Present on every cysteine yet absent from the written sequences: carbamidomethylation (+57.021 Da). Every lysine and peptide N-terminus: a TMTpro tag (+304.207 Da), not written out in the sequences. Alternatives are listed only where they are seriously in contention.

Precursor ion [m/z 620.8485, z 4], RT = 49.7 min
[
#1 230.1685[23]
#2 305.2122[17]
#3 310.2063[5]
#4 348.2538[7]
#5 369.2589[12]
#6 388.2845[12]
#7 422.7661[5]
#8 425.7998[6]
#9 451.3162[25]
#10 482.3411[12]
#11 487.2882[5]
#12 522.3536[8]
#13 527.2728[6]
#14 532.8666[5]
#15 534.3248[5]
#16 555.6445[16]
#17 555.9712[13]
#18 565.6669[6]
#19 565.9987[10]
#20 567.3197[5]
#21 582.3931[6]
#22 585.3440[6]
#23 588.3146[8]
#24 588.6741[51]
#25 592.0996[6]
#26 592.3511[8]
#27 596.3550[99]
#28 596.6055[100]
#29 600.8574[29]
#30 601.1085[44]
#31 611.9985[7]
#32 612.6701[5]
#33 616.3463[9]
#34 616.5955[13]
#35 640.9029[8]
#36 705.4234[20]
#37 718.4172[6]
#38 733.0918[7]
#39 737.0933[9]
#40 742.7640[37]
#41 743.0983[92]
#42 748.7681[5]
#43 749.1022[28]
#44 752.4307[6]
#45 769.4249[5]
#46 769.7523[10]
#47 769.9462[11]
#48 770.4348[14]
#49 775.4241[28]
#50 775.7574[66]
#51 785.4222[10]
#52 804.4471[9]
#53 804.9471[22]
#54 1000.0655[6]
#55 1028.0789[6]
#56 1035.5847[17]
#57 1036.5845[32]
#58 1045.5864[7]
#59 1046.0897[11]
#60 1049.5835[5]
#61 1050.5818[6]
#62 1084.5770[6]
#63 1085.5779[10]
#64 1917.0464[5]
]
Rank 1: KLITSEEERS(ph)PAK (0.99)
Monoisotopic mass: 2479.3869 Da | Precursor mass error: -8.9 ppm | Explained intensity: 35% | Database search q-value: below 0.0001 | Organism: Homo sapiens | Neutral mass: 2479.365 Da | Order not fixed by the main ion series: S5-E6
Fragment ions:
[
#1 230.1685[23] unknown
#2 305.2122[17] whole tag
#3 310.2063[5] y3++
#4 348.2538[7] unknown
#5 369.2589[12] b1++
#6 388.2845[12] unknown
#7 422.7661[5] y5-H3PO4++
#8 425.7998[6] b2++
#9 451.3162[25] y1+
#10 482.3411[12] b3++
#11 487.2882[5] y6-H3PO4++
#12 522.3536[8] y2+
#13 527.2728[6] y6-H2O++
#14 532.8666[5] b4++
#15 534.3248[5] unknown
#16 555.6445[16] unknown
#17 555.9712[13] unknown
#18 565.6669[6] b9+++
#19 565.9987[10] b9+++ isotope
#20 567.3197[5] unknown
#21 582.3931[6] unknown
#22 585.3440[6] unknown
#23 588.3146[8] unknown
#24 588.6741[51] unknown
#25 592.0996[6] unknown
#26 592.3511[8] unknown
#27 596.3550[99] p-H3PO4++++
#28 596.6055[100] p-H3PO4++++ isotope
#29 600.8574[29] unknown
#30 601.1085[44] unknown
#31 611.9985[7] unknown
#32 612.6701[5] unknown
#33 616.3463[9] p-H2O++++
#34 616.5955[13] p-NH3++++
#35 640.9029[8] b6++
#36 705.4234[20] b7++
#37 718.4172[6] unknown
#38 733.0918[7] unknown
#39 737.0933[9] unknown
#40 742.7640[37] unknown
#41 743.0983[92] unknown
#42 748.7681[5] unknown
#43 749.1022[28] unknown
#44 752.4307[6] unknown
#45 769.4249[5] unknown
#46 769.7523[10] unknown
#47 769.9462[11] b8++
#48 770.4348[14] unknown
#49 775.4241[28] unknown
#50 775.7574[66] unknown
#51 785.4222[10] unknown
#52 804.4471[9] unknown
#53 804.9471[22] unknown
#54 1000.0655[6] unknown
#55 1028.0789[6] unknown
#56 1035.5847[17] unknown
#57 1036.5845[32] unknown
#58 1045.5864[7] unknown
#59 1046.0897[11] unknown
#60 1049.5835[5] unknown
#61 1050.5818[6] unknown
#62 1084.5770[6] unknown
#63 1085.5779[10] unknown
#64 1917.0464[5] unknown
]

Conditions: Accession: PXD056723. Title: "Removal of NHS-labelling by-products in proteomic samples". Species listed for the study: Homo sapiens and Bos taurus. The digest was prepared with trypsin. The instrument was Orbitrap Ascend, and the fragmentation method was HCD.